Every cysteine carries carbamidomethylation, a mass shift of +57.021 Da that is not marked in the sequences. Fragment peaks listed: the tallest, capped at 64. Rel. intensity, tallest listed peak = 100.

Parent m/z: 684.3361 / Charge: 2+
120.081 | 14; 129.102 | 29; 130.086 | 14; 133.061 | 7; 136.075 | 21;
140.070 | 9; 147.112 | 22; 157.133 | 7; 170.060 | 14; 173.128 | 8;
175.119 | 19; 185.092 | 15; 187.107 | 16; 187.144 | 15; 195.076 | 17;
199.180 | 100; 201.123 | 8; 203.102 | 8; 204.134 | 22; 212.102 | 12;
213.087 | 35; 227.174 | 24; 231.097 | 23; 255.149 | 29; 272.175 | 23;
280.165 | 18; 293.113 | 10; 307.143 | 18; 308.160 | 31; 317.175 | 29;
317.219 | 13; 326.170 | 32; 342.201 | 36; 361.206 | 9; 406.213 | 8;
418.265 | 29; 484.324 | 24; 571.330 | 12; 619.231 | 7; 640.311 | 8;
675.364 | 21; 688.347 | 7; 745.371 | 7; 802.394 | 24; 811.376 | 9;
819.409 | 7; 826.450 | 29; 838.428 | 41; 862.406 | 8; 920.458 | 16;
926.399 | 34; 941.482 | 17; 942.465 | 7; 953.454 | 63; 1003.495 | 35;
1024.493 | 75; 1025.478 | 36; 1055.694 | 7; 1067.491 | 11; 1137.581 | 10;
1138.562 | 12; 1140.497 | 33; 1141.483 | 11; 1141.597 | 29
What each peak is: y1-H2O at 129.102, y1-NH3 at 130.086, imm. Y at 136.075, y1 at 147.112, y2-NH3 at 187.107, a2 at 203.102, y2 at 204.134, b2-H2O at 213.087, b2 at 231.097, y3 at 317.219, b3-H2O at 326.170, y4 at 418.265, y6 at 675.364, y7 at 838.428, y8 at 953.454, y9 at 1024.493, y10 at 1137.581
Match: ETIADYEQTLGK (confidence 99%)
PTMs: none; Chemical formula: C59H94N14O23; Precursor error: -2.9 ppm; Explained intensity: 35%; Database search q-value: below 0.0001; Precursor neutral mass: 1366.658 Da; Residues whose order the peaks leave open: E1-T2, E7-Q8
Likely co-fragmented peptide: WLM[+15.9949]TSEIEVDK (2+, m/z 683.83): y3 at 361.206, y7 at 819.409, y8 at 920.458, y9 at 1067.491

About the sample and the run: The biological material was derived from Schistosoma mansoni. Recorded for this sample: material: esophageal fragment of adult worm; time: adult, 45 days after mouse infection. The protease used was trypsin. Acquisition instrument: Q Exactive HF.